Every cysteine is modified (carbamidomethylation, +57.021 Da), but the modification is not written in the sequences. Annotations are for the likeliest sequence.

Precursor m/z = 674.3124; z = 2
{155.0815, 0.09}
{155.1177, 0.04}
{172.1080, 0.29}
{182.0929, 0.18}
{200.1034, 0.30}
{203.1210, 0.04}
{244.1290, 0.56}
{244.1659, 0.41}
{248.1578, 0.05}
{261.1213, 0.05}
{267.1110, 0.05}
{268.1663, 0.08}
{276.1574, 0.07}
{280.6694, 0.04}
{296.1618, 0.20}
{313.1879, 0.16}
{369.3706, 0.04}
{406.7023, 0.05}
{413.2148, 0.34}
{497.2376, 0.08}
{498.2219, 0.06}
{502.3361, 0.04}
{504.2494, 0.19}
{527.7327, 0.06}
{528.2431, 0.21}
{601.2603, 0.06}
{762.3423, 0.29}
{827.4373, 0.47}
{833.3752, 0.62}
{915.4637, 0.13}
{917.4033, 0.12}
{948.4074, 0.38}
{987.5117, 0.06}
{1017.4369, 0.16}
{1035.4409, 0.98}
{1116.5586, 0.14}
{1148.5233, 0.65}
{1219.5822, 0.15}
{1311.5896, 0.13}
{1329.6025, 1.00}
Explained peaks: 276.1574 -> y2, 413.2148 -> y3, 528.2431 -> y4, 762.3423 -> y6, 833.3752 -> y7, 948.4074 -> y8, 1035.4409 -> y9, 1148.5233 -> y10, 200.1034 -> b2, 313.1879 -> b3, 601.2603 -> b11²⁺, 1017.4369 -> y9-H2O, 182.0929 -> b2-H2O, 296.1618 -> b3-NH3, 497.2376 -> b5-H2O, 498.2219 -> b5-NH3, 917.4033 -> b9-H2O, 527.7327 -> b10-H2O²⁺, 172.1080 -> a2, 267.1110 -> int. HE
Possible peptides: {"QALSDASFDHEK": "99%"}
PTMs: none
Precursor error: -0.0 ppm
Share of listed intensity explained: 58%
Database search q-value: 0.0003
Protein match: T-complex protein 1 subunit beta (LOC113508363, A0A7E5X1U5)
Protein positions: 138-149
Taxon: Trichoplusia ni
Measured neutral mass: 1346.610 Da

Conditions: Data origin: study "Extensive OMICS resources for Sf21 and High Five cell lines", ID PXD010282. Species listed for the study: Spodoptera frugiperda and Trichoplusia ni. The proteins had been digested by trypsin. Processing: isotope clusters collapsed and converted to charge 1; other peaks left as measured.